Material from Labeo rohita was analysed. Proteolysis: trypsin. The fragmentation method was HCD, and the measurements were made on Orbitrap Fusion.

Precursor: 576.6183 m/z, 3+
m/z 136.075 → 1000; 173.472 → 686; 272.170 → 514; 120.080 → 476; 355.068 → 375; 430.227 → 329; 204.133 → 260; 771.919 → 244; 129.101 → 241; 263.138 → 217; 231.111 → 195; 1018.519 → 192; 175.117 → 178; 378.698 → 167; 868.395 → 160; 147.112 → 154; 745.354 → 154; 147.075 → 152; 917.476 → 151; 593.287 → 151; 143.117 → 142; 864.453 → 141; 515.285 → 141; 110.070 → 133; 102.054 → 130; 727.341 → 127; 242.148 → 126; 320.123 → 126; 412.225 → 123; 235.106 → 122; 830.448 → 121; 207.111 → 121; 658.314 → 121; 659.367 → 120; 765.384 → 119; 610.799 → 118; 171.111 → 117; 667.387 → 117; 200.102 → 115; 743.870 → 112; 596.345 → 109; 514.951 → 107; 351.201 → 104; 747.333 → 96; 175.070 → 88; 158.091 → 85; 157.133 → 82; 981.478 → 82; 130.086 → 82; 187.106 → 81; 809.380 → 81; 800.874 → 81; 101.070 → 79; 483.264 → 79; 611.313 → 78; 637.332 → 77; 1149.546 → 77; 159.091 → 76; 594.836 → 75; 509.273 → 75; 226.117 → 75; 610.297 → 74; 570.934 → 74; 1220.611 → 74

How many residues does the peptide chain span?
The peptide is 17 residues long.

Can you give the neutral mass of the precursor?
1726.833 Da, obtained as 3 × (m/z − 1.00728).

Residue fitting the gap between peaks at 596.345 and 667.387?
Observed difference: 71.042. Matching residue: alanine (A). Residue mass: 71.037.

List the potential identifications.
SSYAVAMTSYALAHAGK
P(correct): 0.99
Lower-ranked matches: none

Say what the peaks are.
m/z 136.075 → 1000 imm(Y); 173.472 → 686 unknown; 272.170 → 514 unknown; 120.080 → 476 unknown; 355.068 → 375 unknown; 430.227 → 329 unknown; 204.133 → 260 y2; 771.919 → 244 unknown; 129.101 → 241 y1-H2O; 263.138 → 217 unknown; 231.111 → 195 unknown; 1018.519 → 192 y10; 175.117 → 178 unknown; 378.698 → 167 unknown; 868.395 → 160 unknown; 147.112 → 154 y1; 745.354 → 154 unknown; 147.075 → 152 a2; 917.476 → 151 y9; 593.287 → 151 unknown; 143.117 → 142 unknown; 864.453 → 141 unknown; 515.285 → 141 unknown; 110.070 → 133 imm(H); 102.054 → 130 unknown; 727.341 → 127 b14²⁺; 242.148 → 126 AVA internal; 320.123 → 126 b3-H2O; 412.225 → 123 y4; 235.106 → 122 unknown; 830.448 → 121 y8; 207.111 → 121 unknown; 658.314 → 121 unknown; 659.367 → 120 unknown; 765.384 → 119 unknown; 610.799 → 118 y12²⁺; 171.111 → 117 unknown; 667.387 → 117 y7; 200.102 → 115 unknown; 743.870 → 112 unknown; 596.345 → 109 y6; 514.951 → 107 unknown; 351.201 → 104 unknown; 747.333 → 96 unknown; 175.070 → 88 b2; 158.091 → 85 unknown; 157.133 → 82 unknown; 981.478 → 82 unknown; 130.086 → 82 y1-NH3; 187.106 → 81 y2-NH3; 809.380 → 81 unknown; 800.874 → 81 unknown; 101.070 → 79 unknown; 483.264 → 79 y5; 611.313 → 78 unknown; 637.332 → 77 unknown; 1149.546 → 77 y11; 159.091 → 76 unknown; 594.836 → 75 unknown; 509.273 → 75 unknown; 226.117 → 75 unknown; 610.297 → 74 unknown; 570.934 → 74 precursor-NH3³⁺; 1220.611 → 74 y12